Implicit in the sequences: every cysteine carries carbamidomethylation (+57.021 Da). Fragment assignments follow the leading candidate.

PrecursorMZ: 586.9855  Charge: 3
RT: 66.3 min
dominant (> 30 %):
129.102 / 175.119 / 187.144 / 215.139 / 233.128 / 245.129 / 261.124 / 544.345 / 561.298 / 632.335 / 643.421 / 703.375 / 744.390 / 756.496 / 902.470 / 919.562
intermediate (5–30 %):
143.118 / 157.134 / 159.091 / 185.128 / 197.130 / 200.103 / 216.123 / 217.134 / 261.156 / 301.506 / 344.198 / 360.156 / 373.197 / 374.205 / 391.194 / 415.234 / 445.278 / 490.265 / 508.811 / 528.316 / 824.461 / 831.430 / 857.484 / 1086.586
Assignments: 175.119 y1 +R; 391.194 y3 +TD; 490.265 y4 +V; 561.298 y5 +A; 632.335 y6 +A; 703.375 y7 +A; 831.430 y8 +Q; 902.470 y9 +A; 1086.586 y11 +AL; 215.139 b2 +TL; 744.390 b7; 857.484 b8 +L; 197.130 b2-18; 187.144 a2; 344.198 internal PFV; 360.156 internal DPF; 415.234 internal PFVA; 528.316 internal PFVAL
Proposed sequence: TLDPFVALAQAAAVTDR
Estimated confidence: almost certain
Also possible: n/a
Mods: none | Intensity explained: 45% | Backbone bonds with an ion: 11 of 16 | Precursor neutral mass: 1757.935 Da

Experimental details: This one is from Streptomyces peucetius subsp. caesius. Proteolysis was carried out with trypsin. Instrument: Q Exactive HF, HCD.